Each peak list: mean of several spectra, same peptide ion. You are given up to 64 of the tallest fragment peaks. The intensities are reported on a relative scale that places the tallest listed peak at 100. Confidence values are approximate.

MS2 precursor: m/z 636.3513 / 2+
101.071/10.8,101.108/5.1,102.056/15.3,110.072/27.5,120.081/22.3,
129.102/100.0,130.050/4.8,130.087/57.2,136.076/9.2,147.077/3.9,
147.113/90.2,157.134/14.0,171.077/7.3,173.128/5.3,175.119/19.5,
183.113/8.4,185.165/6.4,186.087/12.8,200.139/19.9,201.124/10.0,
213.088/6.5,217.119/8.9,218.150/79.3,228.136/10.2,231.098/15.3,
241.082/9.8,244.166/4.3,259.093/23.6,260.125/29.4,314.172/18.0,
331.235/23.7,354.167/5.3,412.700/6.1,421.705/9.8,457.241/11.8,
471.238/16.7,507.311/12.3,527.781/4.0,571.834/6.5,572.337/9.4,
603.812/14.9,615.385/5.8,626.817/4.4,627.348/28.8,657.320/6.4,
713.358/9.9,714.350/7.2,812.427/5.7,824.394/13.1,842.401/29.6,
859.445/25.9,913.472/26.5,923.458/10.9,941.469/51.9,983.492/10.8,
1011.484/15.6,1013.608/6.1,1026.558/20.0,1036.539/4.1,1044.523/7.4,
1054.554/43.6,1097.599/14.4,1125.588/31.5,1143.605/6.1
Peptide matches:
1) EEIERGQVLAK - 99%
Matched peaks: immonium Q at 101.071 | immonium K at 101.108 | a1+ at 102.056 | y1-H2O+ at 129.102 | y1-NH3+ at 130.087 | y1+ at 147.113 | internal GQ at 186.087 | y2-H2O+ at 200.139 | y2-NH3+ at 201.124 | y2+ at 218.150 | internal QV at 228.136 | a2+ at 231.098 | b2-H2O+ at 241.082 | b2+ at 259.093 | y3+ at 331.235 | b3-H2O+ at 354.167 | b7-H2O++ at 412.700 | b7++ at 421.705 | b8++ at 471.238 | y9++ at 507.311 | b9++ at 527.781 | y10++ at 571.834 | y6+ at 615.385 | parent-H2O++ at 627.348 | b5+ at 657.320 | b6+ at 714.350 | b7-H2O+ at 824.394 | b7+ at 842.401 | a8+ at 913.472 | b8-H2O+ at 923.458 | b8+ at 941.469 | y9+ at 1013.608 | a9+ at 1026.558 | b9-H2O+ at 1036.539 | b9+ at 1054.554 | a10+ at 1097.599 | b10+ at 1125.588

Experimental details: The analysed material came from Escherichia coli. Fragmentation by HCD.